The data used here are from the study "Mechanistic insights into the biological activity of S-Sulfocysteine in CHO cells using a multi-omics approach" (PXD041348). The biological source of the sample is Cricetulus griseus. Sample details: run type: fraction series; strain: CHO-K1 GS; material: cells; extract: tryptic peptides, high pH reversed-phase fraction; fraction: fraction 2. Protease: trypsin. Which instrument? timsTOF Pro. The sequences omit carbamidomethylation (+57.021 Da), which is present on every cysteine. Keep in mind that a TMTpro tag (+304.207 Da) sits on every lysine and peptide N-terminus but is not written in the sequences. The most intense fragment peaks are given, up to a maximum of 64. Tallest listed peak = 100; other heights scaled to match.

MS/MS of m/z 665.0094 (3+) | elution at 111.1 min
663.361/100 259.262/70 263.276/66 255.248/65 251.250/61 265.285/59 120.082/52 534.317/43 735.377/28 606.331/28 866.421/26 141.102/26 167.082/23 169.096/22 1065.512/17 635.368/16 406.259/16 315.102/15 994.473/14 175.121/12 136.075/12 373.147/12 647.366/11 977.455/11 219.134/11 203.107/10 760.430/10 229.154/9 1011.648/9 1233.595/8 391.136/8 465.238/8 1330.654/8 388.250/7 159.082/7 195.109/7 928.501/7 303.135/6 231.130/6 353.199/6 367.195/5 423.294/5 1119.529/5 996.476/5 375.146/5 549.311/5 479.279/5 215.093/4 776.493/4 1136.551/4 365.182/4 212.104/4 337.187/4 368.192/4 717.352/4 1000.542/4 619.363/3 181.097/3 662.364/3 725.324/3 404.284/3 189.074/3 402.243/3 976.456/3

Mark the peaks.
175.121 = y1, 402.243 = y3, 549.311 = y4, 606.331 = y5, 735.377 = y6, 368.192 = y6 2+, 866.421 = y7, 994.473 = y8, 1065.512 = y9, 1136.551 = y10, 1233.595 = y11, 1330.654 = y12, 406.259 = b1, 534.317 = b2, 663.361 = b3, 928.501 = b6, 976.456 = y8-H2O, 977.455 = y8-NH3, 1119.529 = y10-NH3, 635.368 = a3, 141.102 = PA-CO internal, 169.096 = PA internal, 337.187 = PPAA internal, 120.082 = F immonium

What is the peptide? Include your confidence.
TQEPPAAQMEGFLNR
Match confidence: 0.99

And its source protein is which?
Spectrin beta chain (Sptbn1, A0A8C2QCP7), residues 2191 to 2205 (shared; other genes: 2).

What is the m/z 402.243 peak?
m/z 402.243: y3, the last 3 residues (LNR), charge 1+.

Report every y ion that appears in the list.
y1, y3, y4, y5, y6, y7, y8, y9, y10, y11 and y12.